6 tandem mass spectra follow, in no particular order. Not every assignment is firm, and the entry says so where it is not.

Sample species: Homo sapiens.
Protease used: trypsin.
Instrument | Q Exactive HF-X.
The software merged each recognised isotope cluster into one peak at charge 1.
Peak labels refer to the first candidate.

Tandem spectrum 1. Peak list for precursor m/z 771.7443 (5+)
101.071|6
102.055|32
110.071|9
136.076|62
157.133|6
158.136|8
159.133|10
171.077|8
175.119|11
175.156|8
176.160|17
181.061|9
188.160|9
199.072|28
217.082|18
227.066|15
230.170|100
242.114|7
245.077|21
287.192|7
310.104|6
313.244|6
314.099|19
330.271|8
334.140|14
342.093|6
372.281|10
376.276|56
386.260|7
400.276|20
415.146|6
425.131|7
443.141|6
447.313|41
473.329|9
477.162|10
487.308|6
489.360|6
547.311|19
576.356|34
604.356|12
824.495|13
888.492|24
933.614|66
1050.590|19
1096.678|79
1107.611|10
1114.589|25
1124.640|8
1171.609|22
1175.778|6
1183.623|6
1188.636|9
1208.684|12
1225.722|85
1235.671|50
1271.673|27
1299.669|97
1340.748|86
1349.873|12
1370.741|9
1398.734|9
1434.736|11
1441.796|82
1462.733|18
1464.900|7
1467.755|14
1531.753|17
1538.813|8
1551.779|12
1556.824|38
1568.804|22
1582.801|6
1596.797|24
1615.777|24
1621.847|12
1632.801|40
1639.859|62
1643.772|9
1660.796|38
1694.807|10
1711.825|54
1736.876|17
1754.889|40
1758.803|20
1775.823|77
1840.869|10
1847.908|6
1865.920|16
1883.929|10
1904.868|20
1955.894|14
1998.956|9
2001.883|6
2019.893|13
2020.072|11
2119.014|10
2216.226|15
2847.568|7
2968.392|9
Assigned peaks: 376.28 is y1, 447.31 is y2, 576.36 is y3, 933.61 is y4, 1096.68 is y5, 1225.72 is y6, 1340.75 is y7, 1441.80 is y8, 1556.82 is y9, 287.19 is b1, 400.28 is b2, 547.31 is b3, 888.49 is b7, 1114.59 is b9, 1171.61 is b10, 1299.67 is b11, 1462.73 is b12, 1208.68 is y6-NH3, 604.36 is y6-H2O 2+, 1538.81 is y9-H2O, 1639.86 is y10-H3PO4, 1754.89 is y11-H3PO4, 1883.93 is y12-H3PO4, 1998.96 is y13-H3PO4, 824.50 is b7-CH4SO, 1050.59 is b9-CH4SO, 1107.61 is b10-CH4SO, 1235.67 is b11-CH4SO, 1398.73 is b12-CH4SO, 1531.75 is b13-H3PO4, 1660.80 is b14-H3PO4, 1775.82 is b15-H3PO4, 1904.87 is b16-H3PO4, 2019.89 is b17-H3PO4, 372.28 is a2, 1271.67 is a11, 1434.74 is a12, 199.07 is int(DT-H2O), 217.08 is int(DT), 227.07 is int(ED-H2O), 245.08 is int(ED), 487.31 is int(K[TMT6plex]E), 101.07 is immonium Q, 102.06 is immonium E, 136.08 is immonium Y, 230.17 is whole tag
Best hit: [TMT6plex]-GLM[Oxidation]AGGRPEGQYS[Phospho]EDEDT[Phospho]DTDEYK[TMT6plex]EAK[TMT6plex], 90% or [TMT6plex]-GLM[Oxidation]AGGRPEGQYS[Phospho]EDEDTDT[Phospho]DEYK[TMT6plex]EAK[TMT6plex], 5%
Explained intensity: 71%
Bond coverage: 17 of 26
Species: Homo sapiens

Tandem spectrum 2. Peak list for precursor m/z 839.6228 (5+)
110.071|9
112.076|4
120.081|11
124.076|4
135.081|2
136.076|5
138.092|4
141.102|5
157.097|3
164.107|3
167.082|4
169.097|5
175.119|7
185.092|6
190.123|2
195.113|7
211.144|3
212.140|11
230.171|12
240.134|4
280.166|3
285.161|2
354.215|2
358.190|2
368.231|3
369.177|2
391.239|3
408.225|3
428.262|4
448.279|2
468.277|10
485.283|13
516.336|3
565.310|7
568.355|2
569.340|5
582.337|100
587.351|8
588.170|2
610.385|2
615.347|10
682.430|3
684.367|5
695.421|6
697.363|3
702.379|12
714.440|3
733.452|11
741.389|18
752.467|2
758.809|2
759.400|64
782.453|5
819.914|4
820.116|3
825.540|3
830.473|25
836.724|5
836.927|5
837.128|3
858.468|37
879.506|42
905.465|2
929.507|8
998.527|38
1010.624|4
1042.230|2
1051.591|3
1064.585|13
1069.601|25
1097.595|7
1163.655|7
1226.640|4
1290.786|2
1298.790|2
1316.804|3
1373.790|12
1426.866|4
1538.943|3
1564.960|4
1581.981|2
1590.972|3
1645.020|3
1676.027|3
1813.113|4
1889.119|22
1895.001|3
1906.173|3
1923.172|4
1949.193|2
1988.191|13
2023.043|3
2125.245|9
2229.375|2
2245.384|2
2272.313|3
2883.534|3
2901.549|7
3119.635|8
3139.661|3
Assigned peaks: 175.12 is y1, 428.26 is y4, 485.28 is y5, 582.34 is y6, 695.42 is y7, 782.45 is y8, 879.51 is y9, 1064.59 is y11, 1163.66 is y12, 1373.79 is y14, 1889.12 is y17, 1988.19 is y18, 2125.25 is y19, 2272.31 is y20, 468.28 is b2, 615.35 is b3, 702.38 is b4, 759.40 is b5, 858.47 is b6, 929.51 is b7, 354.22 is y3-NH3, 565.31 is y6-NH3, 2901.55 is y27-H3PO4, 684.37 is b4-H2O, 741.39 is b5-H2O, 998.53 is b8-H3PO4, 1097.60 is b9-H3PO4, 1226.64 is b10-H3PO4, 587.35 is a3, 830.47 is a6, 157.10 is int(GV), 167.08 is int(PS-H2O), 185.09 is int(PS), 211.14 is int(PI), 408.23 is int(PGGPV), 516.34 is int(GK[TMT6plex]T), 110.07 is immonium H, 120.08 is immonium F, 230.17 is whole tag
Best hit: [TMT6plex]-HTFSGVAS[Phospho]VES[Phospho]SSGEAFHVGK[TMT6plex]TPIVGQPSIPGGPVR, 35% or [TMT6plex]-HTFSGVAS[Phospho]VESS[Phospho]SGEAFHVGK[TMT6plex]TPIVGQPSIPGGPVR, 30% or [TMT6plex]-HTFSGVAS[Phospho]VESSS[Phospho]GEAFHVGK[TMT6plex]TPIVGQPSIPGGPVR, 25%
Species: Bos taurus

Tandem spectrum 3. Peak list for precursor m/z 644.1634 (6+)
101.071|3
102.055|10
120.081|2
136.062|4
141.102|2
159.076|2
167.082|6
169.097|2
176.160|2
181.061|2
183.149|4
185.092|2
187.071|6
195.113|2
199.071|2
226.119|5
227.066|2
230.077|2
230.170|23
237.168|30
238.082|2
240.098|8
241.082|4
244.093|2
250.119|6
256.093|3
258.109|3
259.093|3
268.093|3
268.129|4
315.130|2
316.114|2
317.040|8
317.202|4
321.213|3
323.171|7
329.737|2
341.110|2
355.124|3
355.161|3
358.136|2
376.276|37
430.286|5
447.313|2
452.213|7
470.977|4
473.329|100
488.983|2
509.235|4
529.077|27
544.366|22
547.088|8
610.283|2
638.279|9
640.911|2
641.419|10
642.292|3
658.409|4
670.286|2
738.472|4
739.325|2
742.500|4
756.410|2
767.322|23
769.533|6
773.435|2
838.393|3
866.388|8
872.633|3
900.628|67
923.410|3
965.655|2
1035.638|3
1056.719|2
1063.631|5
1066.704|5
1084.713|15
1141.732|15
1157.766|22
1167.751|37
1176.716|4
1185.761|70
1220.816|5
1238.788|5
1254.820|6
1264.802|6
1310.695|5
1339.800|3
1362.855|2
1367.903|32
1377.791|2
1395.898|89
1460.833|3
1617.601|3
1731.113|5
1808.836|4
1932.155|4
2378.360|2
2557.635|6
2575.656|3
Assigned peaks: 376.28 is y1, 473.33 is y2, 237.17 is y2 2+, 544.37 is y3, 658.41 is y4, 773.44 is y5, 317.20 is b1, 430.29 is b2, 900.63 is b4, 1084.71 is b6, 1185.76 is b7, 1395.90 is b9, 756.41 is y5-NH3, 1066.70 is b6-H2O, 1167.75 is b7-H2O, 1264.80 is b8-H2O, 738.47 is b10-NH3 2+, 872.63 is a4, 1056.72 is a6, 1157.77 is a7, 1367.90 is a9, 141.10 is int(AP-CO), 159.08 is int(EG-CO), 167.08 is int(PS-H2O), 169.10 is int(AP), 185.09 is int(PS), 187.07 is int(EG), 195.11 is int(PP), 226.12 is int(PQ), 230.08 is int(DN), 240.10 is int(QE-H2O), 241.08 is int(EE-H2O), 244.09 is int(QD), 258.11 is int(QE), 259.09 is int(EE), 315.13 is int(QEG), 316.11 is int(EGE), 323.17 is int(PPQ), 355.16 is int(PQE), 358.14 is int(QDN), 452.21 is int(PPQE), 509.24 is int(PPQEG), 638.28 is int(PPQEGE), 101.07 is immonium Q, 102.06 is immonium E, 230.17 is whole tag
Best hit: [TMT6plex]-SILK[TMT6plex]PSTPIPPQEGEEVGES[Phospho]SEEQDNAPK[TMT6plex], 45% or [TMT6plex]-SILK[TMT6plex]PSTPIPPQEGEEVGESS[Phospho]EEQDNAPK[TMT6plex], 40%
Species: Homo sapiens

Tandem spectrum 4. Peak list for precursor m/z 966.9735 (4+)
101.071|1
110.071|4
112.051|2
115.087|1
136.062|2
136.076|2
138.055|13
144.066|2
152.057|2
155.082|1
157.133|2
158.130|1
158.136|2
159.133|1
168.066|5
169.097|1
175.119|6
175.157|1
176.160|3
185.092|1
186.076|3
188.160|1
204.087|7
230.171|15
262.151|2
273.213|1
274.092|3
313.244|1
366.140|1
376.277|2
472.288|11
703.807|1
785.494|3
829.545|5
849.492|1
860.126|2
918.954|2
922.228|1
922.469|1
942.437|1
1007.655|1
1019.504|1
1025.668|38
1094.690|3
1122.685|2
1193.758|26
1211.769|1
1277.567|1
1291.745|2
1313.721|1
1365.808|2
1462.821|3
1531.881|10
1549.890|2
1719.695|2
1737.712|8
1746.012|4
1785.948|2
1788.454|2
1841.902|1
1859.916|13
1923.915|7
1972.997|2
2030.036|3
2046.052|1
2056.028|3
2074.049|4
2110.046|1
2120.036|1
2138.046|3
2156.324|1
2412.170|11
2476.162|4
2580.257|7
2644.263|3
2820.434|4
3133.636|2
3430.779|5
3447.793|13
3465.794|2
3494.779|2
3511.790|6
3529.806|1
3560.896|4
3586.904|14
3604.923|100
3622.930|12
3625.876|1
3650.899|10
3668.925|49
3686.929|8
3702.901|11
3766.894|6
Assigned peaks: 175.12 is y1, 262.15 is y2, 472.29 is y4, 829.55 is y5, 1025.67 is y7, 1291.75 is y9, 2644.26 is y21, 849.49 is b3, 1923.92 is b12, 1007.66 is y7-H2O, 1094.69 is y8-H3PO4, 1193.76 is y9-H3PO4, 1365.81 is y11-H3PO4, 1549.89 is y13-H3PO4, 2046.05 is y17-H3PO4, 785.49 is b3-CH4SO, 1313.72 is b7-CH4SO, 1859.92 is b12-CH4SO, 1973.00 is b13-CH4SO, 2120.04 is b14-H3PO4, 2476.16 is b18-H3PO4, 101.07 is immonium Q, 230.17 is whole tag
Best hit: [TMT6plex]-M[Oxidation]K[TMT6plex]DNEEREQSSDLT[Phospho]PSGDVS[Phospho]PVK[TMT6plex]PLSR, 90% or [TMT6plex]-M[Oxidation]K[TMT6plex]DNEEREQSSDLTPS[Phospho]GDVS[Phospho]PVK[TMT6plex]PLSR, 5%
Explained intensity: 28%
Bond coverage: 9 of 26
Species: Homo sapiens

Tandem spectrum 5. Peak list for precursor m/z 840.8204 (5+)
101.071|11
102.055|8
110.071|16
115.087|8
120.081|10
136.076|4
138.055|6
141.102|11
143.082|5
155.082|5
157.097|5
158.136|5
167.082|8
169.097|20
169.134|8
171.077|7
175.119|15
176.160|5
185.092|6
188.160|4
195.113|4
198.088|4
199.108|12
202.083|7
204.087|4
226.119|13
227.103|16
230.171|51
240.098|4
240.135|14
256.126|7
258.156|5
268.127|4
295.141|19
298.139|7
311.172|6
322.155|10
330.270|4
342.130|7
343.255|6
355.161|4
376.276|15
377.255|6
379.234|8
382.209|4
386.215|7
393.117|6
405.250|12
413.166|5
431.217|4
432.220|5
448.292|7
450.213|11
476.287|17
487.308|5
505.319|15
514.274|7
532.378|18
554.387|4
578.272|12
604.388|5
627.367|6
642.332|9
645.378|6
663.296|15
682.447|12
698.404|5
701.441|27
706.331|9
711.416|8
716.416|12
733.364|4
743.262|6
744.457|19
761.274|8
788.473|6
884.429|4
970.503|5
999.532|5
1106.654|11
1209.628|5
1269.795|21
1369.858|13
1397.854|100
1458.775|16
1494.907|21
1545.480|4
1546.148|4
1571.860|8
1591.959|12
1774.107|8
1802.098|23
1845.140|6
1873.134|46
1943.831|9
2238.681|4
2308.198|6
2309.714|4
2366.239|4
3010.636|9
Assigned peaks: 175.12 is y1, 322.16 is y2, 450.21 is y3, 578.27 is y4, 706.33 is y5, 343.26 is b1, 645.38 is b4, 716.42 is b5, 1269.80 is b8, 1397.85 is b9, 1494.91 is b10, 1591.96 is b11, 1802.10 is b13, 1873.13 is b14, 258.16 is y2-CH4SO, 386.22 is y3-CH4SO, 514.27 is y4-CH4SO, 642.33 is y5-CH4SO, 884.43 is y7-CH4SO, 627.37 is b4-H2O, 698.40 is b5-H2O, 1369.86 is a9, 1774.11 is a13, 1845.14 is a14, 202.08 is int(GGS), 379.23 is int(PPLA), 393.12 is int(PQS[Phospho]), 405.25 is int(PPPL), 476.29 is int(PPPLA), 554.39 is int(PVK[TMT6plex]), 682.45 is int(PVK[TMT6plex]Q), 101.07 is immonium Q, 230.17 is whole tag
Best hit: [TMT6plex]-ISQSAPVK[TMT6plex]QPPPLAPQS[Phospho]PQGGVM[Oxidation]GGSNSNQQQQM[Oxidation]R, 55% or [TMT6plex]-ISQSAPVK[TMT6plex]QPPPLAPQSPQGGVM[Oxidation]GGSNS[Phospho]NQQQQM[Oxidation]R, 20% or [TMT6plex]-ISQSAPVK[TMT6plex]QPPPLAPQSPQGGVM[Oxidation]GGS[Phospho]NSNQQQQM[Oxidation]R, 15%
Species: Homo sapiens

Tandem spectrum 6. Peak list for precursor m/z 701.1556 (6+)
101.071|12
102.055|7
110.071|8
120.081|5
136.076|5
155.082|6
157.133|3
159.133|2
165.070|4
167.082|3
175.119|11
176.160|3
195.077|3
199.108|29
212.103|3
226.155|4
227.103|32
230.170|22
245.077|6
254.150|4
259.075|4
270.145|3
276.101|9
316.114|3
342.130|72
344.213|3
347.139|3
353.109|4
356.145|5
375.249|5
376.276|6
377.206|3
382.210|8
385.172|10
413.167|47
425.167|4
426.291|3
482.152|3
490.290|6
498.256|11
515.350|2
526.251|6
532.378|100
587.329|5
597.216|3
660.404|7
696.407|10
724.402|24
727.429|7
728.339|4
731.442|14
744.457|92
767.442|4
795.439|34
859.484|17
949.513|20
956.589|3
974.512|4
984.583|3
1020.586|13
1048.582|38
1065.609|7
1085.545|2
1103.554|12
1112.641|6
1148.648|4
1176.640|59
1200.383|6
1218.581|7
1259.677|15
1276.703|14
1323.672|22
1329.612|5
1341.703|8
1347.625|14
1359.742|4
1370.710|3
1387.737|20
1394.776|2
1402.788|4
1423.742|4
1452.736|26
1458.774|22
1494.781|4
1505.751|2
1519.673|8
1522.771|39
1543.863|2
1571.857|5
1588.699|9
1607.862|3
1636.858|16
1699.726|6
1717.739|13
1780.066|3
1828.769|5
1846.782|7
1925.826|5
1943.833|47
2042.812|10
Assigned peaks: 175.12 is y1, 532.38 is y2, 744.46 is y4, 859.48 is y5, 974.51 is y6, 1103.55 is y7, 1218.58 is y8, 1347.63 is y9, 1519.67 is y11, 377.21 is b1, 490.29 is b2, 724.40 is b4, 795.44 is b5, 949.51 is b7, 1048.58 is b8, 1176.64 is b9, 1323.67 is b10, 1522.77 is b12, 515.35 is y2-NH3, 727.43 is y4-NH3, 1085.55 is y7-H2O, 1329.61 is y9-H2O, 1588.70 is y12-H3PO4, 1717.74 is y13-H3PO4, 1846.78 is y14-H3PO4, 1943.83 is y15-H3PO4, 426.29 is b2-CH4SO, 660.40 is b4-CH4SO, 731.44 is b5-CH4SO, 984.58 is b8-CH4SO, 1112.64 is b9-CH4SO, 1259.68 is b10-CH4SO, 1387.74 is b11-CH4SO, 1458.77 is b12-CH4SO, 1505.75 is b12-NH3, 1571.86 is b13-CH4SO, 696.41 is a4, 767.44 is a5, 1020.59 is a8, 1148.65 is a9, 1494.78 is a12, 155.08 is int(PG), 199.11 is int(PE-CO), 227.10 is int(PE), 245.08 is int(ED), 254.15 is int(PGV), 276.10 is int(QM[Oxidation]), 316.11 is int(EDA), 342.13 is int(PED), 347.14 is int(M[Oxidation]QA), 356.15 is int(PEE), 382.21 is int(PGVQ), 413.17 is int(PEDA), 526.25 is int(PEDAI), 101.07 is immonium Q, 102.06 is immonium E, 110.07 is immonium H, 230.17 is whole tag
Best hit: [TMT6plex]-M[Oxidation]LPHAPGVQM[Oxidation]QAIPEDAIPEES[Phospho]GDEDEDDPDK[TMT6plex]R, 99%
Explained intensity: 81%
Bond coverage: 18 of 32
Species: Homo sapiens